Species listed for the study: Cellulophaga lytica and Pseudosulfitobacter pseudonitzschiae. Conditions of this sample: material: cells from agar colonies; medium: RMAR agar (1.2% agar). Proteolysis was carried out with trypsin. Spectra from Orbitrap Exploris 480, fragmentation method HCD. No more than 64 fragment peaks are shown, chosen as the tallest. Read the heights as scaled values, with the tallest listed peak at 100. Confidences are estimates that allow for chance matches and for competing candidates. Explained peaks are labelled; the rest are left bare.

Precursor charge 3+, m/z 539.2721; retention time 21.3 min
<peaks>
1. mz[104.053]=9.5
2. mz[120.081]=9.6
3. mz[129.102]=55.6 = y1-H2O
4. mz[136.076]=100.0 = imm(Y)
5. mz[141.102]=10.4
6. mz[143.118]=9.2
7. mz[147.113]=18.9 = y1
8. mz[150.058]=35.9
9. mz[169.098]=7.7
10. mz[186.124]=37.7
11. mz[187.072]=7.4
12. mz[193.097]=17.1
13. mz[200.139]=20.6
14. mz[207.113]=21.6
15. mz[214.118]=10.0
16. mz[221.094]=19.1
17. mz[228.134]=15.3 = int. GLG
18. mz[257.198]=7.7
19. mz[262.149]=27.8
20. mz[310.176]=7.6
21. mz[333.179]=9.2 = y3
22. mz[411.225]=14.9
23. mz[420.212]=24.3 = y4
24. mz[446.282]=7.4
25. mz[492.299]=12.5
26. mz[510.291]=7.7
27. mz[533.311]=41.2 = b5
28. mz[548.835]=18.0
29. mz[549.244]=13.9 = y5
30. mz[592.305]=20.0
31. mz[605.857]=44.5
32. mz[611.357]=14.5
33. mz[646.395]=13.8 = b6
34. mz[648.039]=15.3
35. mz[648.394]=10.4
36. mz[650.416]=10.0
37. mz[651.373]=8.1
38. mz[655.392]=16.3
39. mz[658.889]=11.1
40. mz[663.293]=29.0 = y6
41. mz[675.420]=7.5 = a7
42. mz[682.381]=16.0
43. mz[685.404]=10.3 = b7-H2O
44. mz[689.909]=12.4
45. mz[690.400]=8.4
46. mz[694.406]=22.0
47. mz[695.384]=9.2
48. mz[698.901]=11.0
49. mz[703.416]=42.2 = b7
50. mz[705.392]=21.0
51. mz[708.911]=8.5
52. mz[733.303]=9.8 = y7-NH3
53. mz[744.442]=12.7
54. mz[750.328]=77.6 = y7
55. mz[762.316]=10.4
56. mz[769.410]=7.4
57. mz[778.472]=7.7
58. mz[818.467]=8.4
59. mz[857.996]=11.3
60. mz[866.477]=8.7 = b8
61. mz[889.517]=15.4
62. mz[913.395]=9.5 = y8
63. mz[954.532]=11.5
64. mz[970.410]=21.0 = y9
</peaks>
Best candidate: KYAIGLGYSNESADK, probability 99%
Modified residues: none | Formula: C71H110N18O25 | Calculated mass: 1614.7890 Da | Precursor error: +3.4 ppm | Share of listed intensity explained: 43% | Backbone bonds with an ion: 9 of 14 | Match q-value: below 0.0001 | From protein: Co-chaperone DjlA N-terminal domain-containing protein (Celly_1748, F0RBF0) | Position in protein: 102-116 | Observed mass: 1614.794 Da | Order not fixed by the main ion series: K1-G5, A13-D14
Likely also present: SFEHFNSSATVTYK [z=3] - 310.18 is y2, 411.23 is y3, 510.29 is y4, 682.38 is y6, 769.41 is y7